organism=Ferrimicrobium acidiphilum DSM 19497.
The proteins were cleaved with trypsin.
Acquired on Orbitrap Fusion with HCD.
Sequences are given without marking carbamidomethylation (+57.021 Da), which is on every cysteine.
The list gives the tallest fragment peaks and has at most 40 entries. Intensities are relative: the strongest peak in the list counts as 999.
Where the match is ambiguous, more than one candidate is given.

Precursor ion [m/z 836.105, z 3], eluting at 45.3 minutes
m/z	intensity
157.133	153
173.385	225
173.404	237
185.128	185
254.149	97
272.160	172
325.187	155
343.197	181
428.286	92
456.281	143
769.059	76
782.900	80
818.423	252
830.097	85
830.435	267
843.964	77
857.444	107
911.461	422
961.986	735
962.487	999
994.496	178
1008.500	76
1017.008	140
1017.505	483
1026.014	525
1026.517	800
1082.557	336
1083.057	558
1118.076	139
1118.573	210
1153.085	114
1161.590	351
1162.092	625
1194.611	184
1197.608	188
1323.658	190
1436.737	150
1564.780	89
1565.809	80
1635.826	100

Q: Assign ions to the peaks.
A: y7 at 857.44; y8 +H at 994.50; y10 +SL at 1194.61; y11 +E at 1323.66; y12 +L at 1436.74; y13 2+ +Q at 782.90; y14 +A at 1635.83; y14 2+ at 818.42; y15 2+ +W at 911.46; y16 2+ +T at 961.99; y17 2+ +Q at 1026.01; y18 2+ +L at 1082.56; y19 2+ +A at 1118.08; y20 2+ +S at 1161.59; b2 +LA at 185.13; b3 +S at 272.16; b4 +A at 343.20; b5 +L at 456.28; y17-H2O 2+ at 1017.01; y17-NH3 2+ at 1017.51; y20-NH3 2+ at 1153.09; b3-H2O at 254.15; b4-H2O at 325.19; a2 at 157.13; a5 at 428.29; parent-H2O 3+ at 830.10; parent-NH3 3+ at 830.44; y16 2+ M+1 at 962.49; y17 2+ M+1 at 1026.52; y18 2+ M+1 at 1083.06; y19 2+ M+1 at 1118.57; y20 2+ M+1 at 1162.09

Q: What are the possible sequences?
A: LASALQTWAQLESLHDLTYFAK
Match probability: 99%
Close rivals: nothing close

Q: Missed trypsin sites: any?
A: Missed sites: 0.

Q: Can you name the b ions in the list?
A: b2, b3, b4 and b5.

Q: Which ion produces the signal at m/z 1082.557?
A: The peak at m/z 1082.557 is the ion y18 2+, which here means the last 18 residues (LQTWAQLESLHDLTYFAK), charge 2+.